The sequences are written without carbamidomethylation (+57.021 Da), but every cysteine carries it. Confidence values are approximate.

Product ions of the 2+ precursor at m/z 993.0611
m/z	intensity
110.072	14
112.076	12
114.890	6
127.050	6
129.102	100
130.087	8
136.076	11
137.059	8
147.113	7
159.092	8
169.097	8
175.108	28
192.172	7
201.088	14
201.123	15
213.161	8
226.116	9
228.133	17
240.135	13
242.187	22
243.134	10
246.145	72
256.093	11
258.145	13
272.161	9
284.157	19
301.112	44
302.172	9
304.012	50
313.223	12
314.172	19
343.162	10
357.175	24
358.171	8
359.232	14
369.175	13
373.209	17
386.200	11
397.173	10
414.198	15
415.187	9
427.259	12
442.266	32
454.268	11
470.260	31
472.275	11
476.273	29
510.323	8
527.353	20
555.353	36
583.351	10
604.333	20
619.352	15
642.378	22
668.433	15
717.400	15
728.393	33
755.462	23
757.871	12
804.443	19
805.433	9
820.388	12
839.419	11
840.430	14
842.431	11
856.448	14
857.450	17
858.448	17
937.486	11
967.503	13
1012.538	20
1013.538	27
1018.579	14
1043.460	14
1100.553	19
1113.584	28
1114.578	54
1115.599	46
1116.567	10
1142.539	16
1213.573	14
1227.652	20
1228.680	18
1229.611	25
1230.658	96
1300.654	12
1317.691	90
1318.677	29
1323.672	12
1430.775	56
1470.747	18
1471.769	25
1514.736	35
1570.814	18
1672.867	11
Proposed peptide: IKAEILSPDTLSLQSLEK, 99%
Mods: none | Elemental formula: C88H153N21O30 | Calculated mass: 1984.1092 Da | Precursor mass error: -0.8 ppm | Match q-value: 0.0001
Fragment matches: 129.102 (y1-H2O) | 1230.658 (y11) | 1317.691 (y12) | 1430.775 (y13) | 1115.599 (y10-H2O) | 555.353 (b5) | 442.266 (b4) | 476.273 (y4) | 755.462 (b7) | 242.187 (b2) | 527.353 (a5) | 604.333 (y5) | 804.443 (y7) | 314.172 (internal AEI) | 668.433 (b6) | 1018.579 (y9) | 258.145 (y2-H2O) | 427.259 (internal AEIL) | 313.223 (b3) | 1300.654 (y12-NH3) | 1116.567 (y10-NH3) | 302.172 (internal TLS) | 130.087 (y1-NH3) | 147.113 (y1)
Probable co-eluting peptide: NGEIVDQITGVQPEDVIR, 2+, precursor 991.51. Ions: 301.112 (b3) | 414.198 (b4) | 728.393 (y6) | 856.448 (y7) | 1012.538 (y9) | 1113.584 (y10)

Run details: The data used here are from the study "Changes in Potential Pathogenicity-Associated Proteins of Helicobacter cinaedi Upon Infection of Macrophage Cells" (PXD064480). Taxon: Helicobacter cinaedi CCUG 18818 = ATCC BAA-847. Recorded for this sample: strain: ATCC BAA-847. Enzyme: trypsin. Spectra from Q Exactive HF.